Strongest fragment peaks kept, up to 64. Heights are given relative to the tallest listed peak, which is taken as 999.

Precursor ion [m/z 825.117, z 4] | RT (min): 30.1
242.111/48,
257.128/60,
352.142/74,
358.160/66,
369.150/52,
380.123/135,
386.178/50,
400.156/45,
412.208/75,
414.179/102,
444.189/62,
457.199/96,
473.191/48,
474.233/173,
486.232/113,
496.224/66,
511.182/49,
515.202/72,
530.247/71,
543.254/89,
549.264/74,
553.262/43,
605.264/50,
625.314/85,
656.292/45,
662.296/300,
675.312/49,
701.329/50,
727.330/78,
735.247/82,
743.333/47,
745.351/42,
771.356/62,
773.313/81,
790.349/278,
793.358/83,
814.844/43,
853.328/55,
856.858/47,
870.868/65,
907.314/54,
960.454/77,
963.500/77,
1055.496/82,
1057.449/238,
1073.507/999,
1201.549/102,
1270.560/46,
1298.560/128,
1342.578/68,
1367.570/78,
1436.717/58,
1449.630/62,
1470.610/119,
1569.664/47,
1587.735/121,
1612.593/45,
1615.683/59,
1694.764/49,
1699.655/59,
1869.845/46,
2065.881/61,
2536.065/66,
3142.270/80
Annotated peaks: 474.233 -> y4, 605.264 -> y5, 662.296 -> y6, 790.349 -> y7, 960.454 -> y9, 1073.507 -> y10, 1201.549 -> y12, 414.179 -> b5, 1342.578 -> b15, 1470.610 -> b17, 457.199 -> y4-NH3, 773.313 -> y7-NH3, 1055.496 -> y10-H2O, 386.178 -> a5
Match: GNNGAP[+15.9949]GNDGAKGDTGAP[+15.9949]GAP[+15.9949]GSQGAP[+15.9949]GLQGMP[+15.9949]GER (30%)

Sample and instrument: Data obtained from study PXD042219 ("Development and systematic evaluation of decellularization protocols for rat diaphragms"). The sample was obtained from Rattus norvegicus. Digest: trypsin. Analysis was carried out on impact II.